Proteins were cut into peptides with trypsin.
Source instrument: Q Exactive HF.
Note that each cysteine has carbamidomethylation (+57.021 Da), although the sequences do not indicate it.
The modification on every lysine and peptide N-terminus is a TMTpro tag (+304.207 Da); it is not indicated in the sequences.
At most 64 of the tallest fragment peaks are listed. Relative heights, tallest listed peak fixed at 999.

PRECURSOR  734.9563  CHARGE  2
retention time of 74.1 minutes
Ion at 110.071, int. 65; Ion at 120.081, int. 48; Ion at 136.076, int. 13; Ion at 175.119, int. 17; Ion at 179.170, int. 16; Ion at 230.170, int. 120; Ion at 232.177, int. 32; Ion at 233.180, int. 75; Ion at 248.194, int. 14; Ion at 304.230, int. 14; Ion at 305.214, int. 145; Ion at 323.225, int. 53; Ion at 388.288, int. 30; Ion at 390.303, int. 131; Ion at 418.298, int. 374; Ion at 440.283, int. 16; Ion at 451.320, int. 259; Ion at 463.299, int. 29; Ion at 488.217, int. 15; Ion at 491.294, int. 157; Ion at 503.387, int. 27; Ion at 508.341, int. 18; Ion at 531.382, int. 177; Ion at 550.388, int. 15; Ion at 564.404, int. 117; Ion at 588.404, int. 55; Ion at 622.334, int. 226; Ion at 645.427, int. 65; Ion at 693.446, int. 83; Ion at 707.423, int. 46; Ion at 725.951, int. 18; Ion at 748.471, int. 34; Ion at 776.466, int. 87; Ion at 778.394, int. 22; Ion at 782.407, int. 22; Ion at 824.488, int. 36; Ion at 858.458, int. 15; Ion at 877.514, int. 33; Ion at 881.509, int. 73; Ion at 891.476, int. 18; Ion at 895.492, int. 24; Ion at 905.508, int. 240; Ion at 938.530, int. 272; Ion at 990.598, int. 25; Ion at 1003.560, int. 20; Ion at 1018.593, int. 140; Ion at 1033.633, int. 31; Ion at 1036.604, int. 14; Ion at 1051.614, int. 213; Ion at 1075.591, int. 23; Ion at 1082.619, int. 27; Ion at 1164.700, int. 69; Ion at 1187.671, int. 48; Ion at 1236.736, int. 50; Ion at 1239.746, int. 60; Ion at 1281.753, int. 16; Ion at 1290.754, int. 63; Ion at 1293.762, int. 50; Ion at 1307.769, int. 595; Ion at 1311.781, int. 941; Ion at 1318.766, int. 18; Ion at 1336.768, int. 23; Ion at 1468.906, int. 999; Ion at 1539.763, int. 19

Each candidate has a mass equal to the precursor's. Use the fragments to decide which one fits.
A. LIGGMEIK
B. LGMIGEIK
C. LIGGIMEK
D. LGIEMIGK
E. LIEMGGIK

Candidate A. Ion types: b and y; matched: 14 for A, 8 for B, 10 for C, 7 for D and 8 for E.

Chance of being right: 99%
Peak annotations:
451.320 y1
564.404 y2
693.446 y3
824.488 y4
881.509 y5
938.530 y6
1051.614 y7
418.298 b1
531.382 b2
588.404 b3
645.427 b4
776.466 b5
905.508 b6
1018.593 b7
390.303 a1
503.387 a2
748.471 a5
877.514 a6
990.598 a7
725.951 prec-H2O^2
1468.906 prec
305.214 tag ion